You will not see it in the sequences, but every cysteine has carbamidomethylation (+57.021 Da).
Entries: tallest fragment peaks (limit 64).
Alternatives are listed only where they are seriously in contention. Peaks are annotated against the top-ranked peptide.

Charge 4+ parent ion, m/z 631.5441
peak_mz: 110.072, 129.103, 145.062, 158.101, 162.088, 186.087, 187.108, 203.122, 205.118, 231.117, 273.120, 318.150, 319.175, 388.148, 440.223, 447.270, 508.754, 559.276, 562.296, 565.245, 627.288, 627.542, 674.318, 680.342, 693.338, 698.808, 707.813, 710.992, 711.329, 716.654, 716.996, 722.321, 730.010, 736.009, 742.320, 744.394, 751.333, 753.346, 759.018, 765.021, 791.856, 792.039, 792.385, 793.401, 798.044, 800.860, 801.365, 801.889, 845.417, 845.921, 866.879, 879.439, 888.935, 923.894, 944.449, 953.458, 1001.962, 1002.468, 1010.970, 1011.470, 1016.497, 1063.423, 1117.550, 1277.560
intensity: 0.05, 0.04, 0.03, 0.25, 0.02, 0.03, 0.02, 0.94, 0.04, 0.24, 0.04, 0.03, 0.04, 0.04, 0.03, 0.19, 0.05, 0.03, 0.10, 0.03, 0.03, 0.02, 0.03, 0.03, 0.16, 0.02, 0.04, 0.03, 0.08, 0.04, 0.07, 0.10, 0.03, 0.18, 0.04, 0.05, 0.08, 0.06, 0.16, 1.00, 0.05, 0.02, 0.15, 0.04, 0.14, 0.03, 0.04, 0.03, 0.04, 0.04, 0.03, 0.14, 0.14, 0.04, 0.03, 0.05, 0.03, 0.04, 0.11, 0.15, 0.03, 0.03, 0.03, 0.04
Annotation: 110.072 H immonium; 129.103 y1-H2O; 145.062 SG internal; 186.087 GQ internal; 187.108 VS internal; 203.122 a2; 231.117 b2; 273.120 SGQ internal; 318.150 b3; 388.148 SGQD internal; 440.223 y8++; 447.270 y4; 508.754 y9++; 559.276 y10++; 562.296 y5; 627.288 precursor-NH3++++; 627.542 precursor-NH3++++ iso1; 674.318 y18+++; 680.342 y12++; 693.338 y6; 716.996 y19+++; 736.009 y20+++; 744.394 y13++; 765.021 y21+++; 798.044 y22+++; 845.417 y15++; 845.921 y15++ iso1; 879.439 y8; 888.935 y16++; 944.449 y17-H2O++; 953.458 y17++; 1001.962 y18-H2O++; 1002.468 y18-H2O++ iso1; 1010.970 y18++; 1011.470 y18++ iso1; 1016.497 y9; 1117.550 y10
Leading candidate: MVSGQDESSDKEITHSVMDSGRK - 99%
Chemical formula: C100H167N31O41S2; Theoretical neutral mass: 2522.1377 Da; Matched intensity: 74%; Source protein: Protein DDI1 homolog 1 (DDI1, Q8WTU0); Position in protein: 372-394; Organism: Homo sapiens; Precursor neutral mass: 2522.147 Da

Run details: Species of origin: Homo sapiens. Proteolytic enzyme: trypsin. Fragmentation used: HCD.